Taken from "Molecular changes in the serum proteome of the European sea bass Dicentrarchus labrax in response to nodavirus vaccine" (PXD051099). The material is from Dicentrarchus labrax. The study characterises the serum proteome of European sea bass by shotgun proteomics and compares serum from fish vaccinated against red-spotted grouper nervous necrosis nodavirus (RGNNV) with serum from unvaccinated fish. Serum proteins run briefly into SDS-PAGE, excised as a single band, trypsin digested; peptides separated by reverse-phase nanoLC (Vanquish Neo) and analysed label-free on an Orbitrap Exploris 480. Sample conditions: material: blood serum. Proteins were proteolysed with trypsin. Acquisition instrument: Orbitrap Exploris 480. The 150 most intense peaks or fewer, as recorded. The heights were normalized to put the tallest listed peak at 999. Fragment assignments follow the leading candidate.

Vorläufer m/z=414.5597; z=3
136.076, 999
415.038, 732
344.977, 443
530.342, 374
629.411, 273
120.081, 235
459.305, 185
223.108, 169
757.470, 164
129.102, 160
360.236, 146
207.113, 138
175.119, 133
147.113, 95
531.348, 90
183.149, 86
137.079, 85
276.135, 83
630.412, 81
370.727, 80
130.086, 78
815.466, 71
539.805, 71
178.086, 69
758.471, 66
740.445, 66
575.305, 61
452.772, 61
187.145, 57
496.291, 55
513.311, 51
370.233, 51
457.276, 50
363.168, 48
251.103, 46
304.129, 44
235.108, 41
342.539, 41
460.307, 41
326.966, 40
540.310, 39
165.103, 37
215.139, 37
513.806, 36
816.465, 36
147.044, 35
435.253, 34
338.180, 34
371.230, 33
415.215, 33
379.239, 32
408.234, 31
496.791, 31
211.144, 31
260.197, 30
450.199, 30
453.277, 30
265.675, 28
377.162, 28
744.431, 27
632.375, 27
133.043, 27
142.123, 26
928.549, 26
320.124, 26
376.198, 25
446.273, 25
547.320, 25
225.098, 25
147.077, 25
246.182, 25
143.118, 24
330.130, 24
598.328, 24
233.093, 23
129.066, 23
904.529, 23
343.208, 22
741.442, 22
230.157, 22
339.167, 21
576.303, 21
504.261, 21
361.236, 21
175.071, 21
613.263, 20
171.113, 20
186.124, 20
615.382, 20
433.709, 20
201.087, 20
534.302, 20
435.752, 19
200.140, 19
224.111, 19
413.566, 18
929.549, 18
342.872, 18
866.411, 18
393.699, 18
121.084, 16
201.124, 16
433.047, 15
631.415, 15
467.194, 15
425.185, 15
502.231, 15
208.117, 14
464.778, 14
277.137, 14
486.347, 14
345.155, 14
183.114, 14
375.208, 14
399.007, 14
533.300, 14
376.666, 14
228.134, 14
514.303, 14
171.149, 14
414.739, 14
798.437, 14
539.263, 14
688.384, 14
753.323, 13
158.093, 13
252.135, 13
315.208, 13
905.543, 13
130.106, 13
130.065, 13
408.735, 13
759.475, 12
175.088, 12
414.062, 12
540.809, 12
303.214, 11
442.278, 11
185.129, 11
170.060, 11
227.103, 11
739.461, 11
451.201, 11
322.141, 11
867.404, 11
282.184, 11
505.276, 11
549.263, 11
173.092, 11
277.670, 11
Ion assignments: 175.119 is y1 +R; 303.214 is y2 +K; 360.236 is y3 +G; 459.305 is y4 +V; 230.157 is y4++; 530.342 is y5 +A; 265.675 is y5++; 629.411 is y6 +V; 315.208 is y6++; 757.470 is y7 +Q; 379.239 is y7++; 452.772 is y8++ +F; 496.291 is y9++ +S; 539.805 is y10++ +S; 251.103 is b2 +YS; 613.263 is b5 +SFQ; 158.093 is y1-NH3; 343.208 is y3-NH3; 442.278 is y4-NH3; 513.311 is y5-NH3; 740.445 is y7-NH3; 370.727 is y7-NH3++; 233.093 is b2-H2O; 320.124 is b3-H2O; 467.194 is b4-H2O; 223.108 is a2; 143.118 is int. VA-CO; 147.077 is int. SS-CO; 171.113 is int. VA; 175.071 is int. SS; 186.124 is int. GK; 200.140 is int. QV-CO; 207.113 is int. SF-CO; 228.134 is int. QV; 235.108 is int. SF; 276.135 is int. FQ; 304.129 is int. SSF-H2O; 322.141 is int. SSF; 345.155 is int. SFQ-H2O; 363.168 is int. SFQ; 450.199 is int. SSFQ; 120.081 is imm. F; 136.076 is imm. Y; 121.084 is imm. F isotope; 137.079 is imm. Y isotope; 208.117 is int. SF-CO isotope; 224.111 is a2 isotope; 277.137 is int. FQ isotope; 361.236 is y3 isotope; 371.230 is y7-NH3++ isotope; 451.201 is int. SSFQ isotope; 453.277 is y8++ isotope; 460.307 is y4 isotope; 496.791 is y9++ isotope; 531.348 is y5 isotope; 540.310 is y10++ isotope; 540.809 is y10++ 2nd isotope; 630.412 is y6 isotope; 631.415 is y6 2nd isotope; 741.442 is y7-NH3 isotope; 758.471 is y7 isotope; 759.475 is y7 2nd isotope
Candidates, best first:
  YSSFQVAVGKR: 0.99
Modifications: none | Chemical formula: C56H88N16O16 | Calculated monoisotopic mass: 1240.6564 Da | Intensity explained: 57% | Organism: Dicentrarchus labrax